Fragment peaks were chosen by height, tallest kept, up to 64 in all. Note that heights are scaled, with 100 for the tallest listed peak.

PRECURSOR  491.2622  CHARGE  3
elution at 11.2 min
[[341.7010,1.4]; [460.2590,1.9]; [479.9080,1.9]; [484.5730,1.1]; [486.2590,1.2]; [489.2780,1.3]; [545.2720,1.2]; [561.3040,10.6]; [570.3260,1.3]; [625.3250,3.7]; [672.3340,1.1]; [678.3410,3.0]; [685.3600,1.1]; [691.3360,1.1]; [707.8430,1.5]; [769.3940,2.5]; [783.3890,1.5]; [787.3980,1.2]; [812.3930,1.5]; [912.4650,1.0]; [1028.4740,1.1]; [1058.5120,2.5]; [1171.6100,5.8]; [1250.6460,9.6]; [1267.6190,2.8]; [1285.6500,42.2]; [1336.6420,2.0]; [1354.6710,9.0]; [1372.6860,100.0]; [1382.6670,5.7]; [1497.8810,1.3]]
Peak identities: y4 at 460.2590, y5 at 561.3040, y7 at 787.3980, y9 at 1058.5120, y10 at 1171.6100, y11 at 1285.6500, y12 at 1372.6860, b5 at 570.3260, b6 at 685.3600, y6-H2O at 672.3340, y7-H2O at 769.3940, y11-H2O at 1267.6190, y12-H2O at 1354.6710, y12-NH3++ at 678.3410
Best candidate: VSNLRDPETDAVR
Chance of being right: 90%
Modifications: none
Molecular formula: C60H102N20O23
Theoretical neutral mass: 1470.7427 Da
Precursor mass error: +15.0 ppm
Intensity explained: 83%
Cleavages seen: 8 of 12
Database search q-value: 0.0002
Source protein: Cytochrome b-c1 complex subunit Rieske, mitochondrial (AM587_10011233, W2M1B7)
Residues: 133-145
Protein's organism: Phytophthora nicotianae
Precursor neutral mass: 1470.765 Da
Specificity: one end was not made by the enzyme
Stretches of unproven order: P7-E8, D10-R13

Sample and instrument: The biological source of the sample is Phytophthora nicotianae. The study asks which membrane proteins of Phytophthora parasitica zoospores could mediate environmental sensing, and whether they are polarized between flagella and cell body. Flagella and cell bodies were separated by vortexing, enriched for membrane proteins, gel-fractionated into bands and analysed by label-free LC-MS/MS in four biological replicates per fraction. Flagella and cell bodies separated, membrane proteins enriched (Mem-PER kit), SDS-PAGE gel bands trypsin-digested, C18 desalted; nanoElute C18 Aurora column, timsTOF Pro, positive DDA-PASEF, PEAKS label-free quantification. Digestion of the proteins employed trypsin. Recorded on timsTOF Pro.